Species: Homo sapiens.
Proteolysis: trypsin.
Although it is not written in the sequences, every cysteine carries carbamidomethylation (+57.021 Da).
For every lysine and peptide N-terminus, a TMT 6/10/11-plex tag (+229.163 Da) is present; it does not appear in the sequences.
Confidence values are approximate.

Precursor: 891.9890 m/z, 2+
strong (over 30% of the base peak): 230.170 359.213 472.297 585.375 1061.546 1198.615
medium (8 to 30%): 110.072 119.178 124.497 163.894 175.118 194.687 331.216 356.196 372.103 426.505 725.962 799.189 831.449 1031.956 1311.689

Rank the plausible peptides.
ELLHTEVQNLMAR
Probability: 99%

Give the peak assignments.
y1 175.118
y7 831.449
y9 1061.546
y10 1198.615
y11 1311.689
b1 359.213
b2 472.297
b3 585.375
a1 331.216
internal QNL 356.196
immonium H 110.072
whole tag 230.170

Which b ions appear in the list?
b1, b2 and b3.